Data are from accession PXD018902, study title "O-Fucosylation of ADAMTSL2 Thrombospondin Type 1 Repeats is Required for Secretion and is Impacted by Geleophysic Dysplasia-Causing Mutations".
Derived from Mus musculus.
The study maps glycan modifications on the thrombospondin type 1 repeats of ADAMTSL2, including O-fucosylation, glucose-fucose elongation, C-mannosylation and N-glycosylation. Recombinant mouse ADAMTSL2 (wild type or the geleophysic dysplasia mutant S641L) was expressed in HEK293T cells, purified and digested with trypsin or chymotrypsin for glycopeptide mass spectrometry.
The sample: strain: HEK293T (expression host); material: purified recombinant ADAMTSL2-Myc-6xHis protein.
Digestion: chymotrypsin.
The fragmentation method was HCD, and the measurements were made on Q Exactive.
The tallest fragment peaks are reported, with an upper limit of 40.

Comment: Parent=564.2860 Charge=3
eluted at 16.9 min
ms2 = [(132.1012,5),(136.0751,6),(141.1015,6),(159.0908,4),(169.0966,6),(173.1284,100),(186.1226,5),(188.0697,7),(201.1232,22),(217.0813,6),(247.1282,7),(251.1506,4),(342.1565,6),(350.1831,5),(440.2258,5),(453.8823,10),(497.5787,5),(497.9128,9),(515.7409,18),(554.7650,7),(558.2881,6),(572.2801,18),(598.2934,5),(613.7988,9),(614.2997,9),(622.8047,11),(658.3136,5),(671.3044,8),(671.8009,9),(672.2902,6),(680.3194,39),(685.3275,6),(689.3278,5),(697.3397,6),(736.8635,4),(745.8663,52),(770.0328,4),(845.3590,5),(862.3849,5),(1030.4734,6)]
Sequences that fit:
  TVPARDGTSC[Carbamidomethyl]K[Carbamidomethyl]LTDL (0.25)
  TVPARD[Carbamidomethyl]GTSC[Carbamidomethyl]KLTDL (0.10)
Positional isomers that this scan does not fully resolve.
Annotated peaks (first sequence):
132.10,y1
141.10,internal PA-CO
169.10,internal PA
173.13,a2
201.12,b2
217.08,internal TD
247.13,y2
440.23,internal PARD
497.58,y13+++
598.29,internal PARDGT
697.34,y12++
736.86,y13-H2O++
745.87,y13++